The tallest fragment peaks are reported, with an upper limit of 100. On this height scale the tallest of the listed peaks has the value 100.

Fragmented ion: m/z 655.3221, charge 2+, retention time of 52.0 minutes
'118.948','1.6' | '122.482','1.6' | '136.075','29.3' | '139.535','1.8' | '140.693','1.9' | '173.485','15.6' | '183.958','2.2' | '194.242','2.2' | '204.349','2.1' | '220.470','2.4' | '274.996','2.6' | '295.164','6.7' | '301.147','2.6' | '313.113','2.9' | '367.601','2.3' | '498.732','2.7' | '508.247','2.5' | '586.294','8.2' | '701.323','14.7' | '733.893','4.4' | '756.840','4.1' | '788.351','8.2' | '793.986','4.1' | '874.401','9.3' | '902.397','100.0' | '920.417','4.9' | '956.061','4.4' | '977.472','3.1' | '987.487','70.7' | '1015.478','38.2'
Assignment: RINSDDSNLYL
Confidence: secure, 99%
Competing matches: nothing close
Modified residues: none | Elemental formula: C55H88N16O21 | Monoisotopic mass: 1308.6310 Da | Matched intensity: 81% | Bond coverage: 5 of 10 | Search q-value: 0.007 | Precursor neutral mass: 1308.630 Da | Stretches of unproven order: R1-D5, Y10-L11
Annotated peaks: [(295.164, "y2+"), (586.294, "b5+"), (701.323, "b6+"), (788.351, "b7+"), (902.397, "b8+"), (1015.478, "b9+"), (508.247, "b9++"), (874.401, "a8+"), (987.487, "a9+"), (136.075, "imm. Y")]

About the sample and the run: The sample was prepared from Homo sapiens. Experimental condition: run type: fraction series; strain: SK-N-MC expressing HLA-A*02:01; material: cells; health: Ewing sarcoma; treatment: untreated; extract: HLA class I peptides (bb7.2 immunoprecipitation); fraction: 8. Protease digestion: not performed. MS instrument: Orbitrap Fusion.